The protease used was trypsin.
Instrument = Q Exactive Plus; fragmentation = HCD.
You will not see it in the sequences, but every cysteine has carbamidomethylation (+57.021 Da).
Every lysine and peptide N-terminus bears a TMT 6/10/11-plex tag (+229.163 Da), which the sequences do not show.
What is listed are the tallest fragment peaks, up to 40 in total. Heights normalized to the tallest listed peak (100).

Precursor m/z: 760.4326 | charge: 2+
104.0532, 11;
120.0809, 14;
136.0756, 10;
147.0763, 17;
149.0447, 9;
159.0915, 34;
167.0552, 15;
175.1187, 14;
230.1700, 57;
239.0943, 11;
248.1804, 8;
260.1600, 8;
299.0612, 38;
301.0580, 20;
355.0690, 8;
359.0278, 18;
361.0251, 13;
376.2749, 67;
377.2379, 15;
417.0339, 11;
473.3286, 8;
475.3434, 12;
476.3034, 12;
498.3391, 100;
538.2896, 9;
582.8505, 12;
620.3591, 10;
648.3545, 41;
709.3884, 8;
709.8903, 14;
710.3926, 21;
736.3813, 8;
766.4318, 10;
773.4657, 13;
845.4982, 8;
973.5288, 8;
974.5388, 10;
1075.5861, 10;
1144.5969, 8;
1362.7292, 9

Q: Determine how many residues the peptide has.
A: Peptide length = 9 residues.

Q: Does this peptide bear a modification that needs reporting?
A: No, none.

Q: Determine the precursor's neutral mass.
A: Multiplying (m/z − 1.00728) by 2 gives a neutral mass of 1518.851 Da.

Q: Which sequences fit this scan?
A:
- FVASFFTDK, 99%

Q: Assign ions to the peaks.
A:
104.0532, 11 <unknown>;
120.0809, 14 <F immonium>;
136.0756, 10 <unknown>;
147.0763, 17 <unknown>;
149.0447, 9 <unknown>;
159.0915, 34 <unknown>;
167.0552, 15 <unknown>;
175.1187, 14 <unknown>;
230.1700, 57 <intact tag>;
239.0943, 11 <unknown>;
248.1804, 8 <unknown>;
260.1600, 8 <unknown>;
299.0612, 38 <unknown>;
301.0580, 20 <unknown>;
355.0690, 8 <unknown>;
359.0278, 18 <unknown>;
361.0251, 13 <unknown>;
376.2749, 67 <y1>;
377.2379, 15 <b1>;
417.0339, 11 <unknown>;
473.3286, 8 <unknown>;
475.3434, 12 <unknown>;
476.3034, 12 <b2>;
498.3391, 100 <unknown>;
538.2896, 9 <unknown>;
582.8505, 12 <unknown>;
620.3591, 10 <unknown>;
648.3545, 41 <unknown>;
709.3884, 8 <unknown>;
709.8903, 14 <unknown>;
710.3926, 21 <unknown>;
736.3813, 8 <unknown>;
766.4318, 10 <unknown>;
773.4657, 13 <unknown>;
845.4982, 8 <unknown>;
973.5288, 8 <y6>;
974.5388, 10 <unknown>;
1075.5861, 10 <unknown>;
1144.5969, 8 <b8>;
1362.7292, 9 <unknown>

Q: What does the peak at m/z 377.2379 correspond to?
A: The signal at m/z 377.2379 is annotated b1: the first residue (F), charge 1+.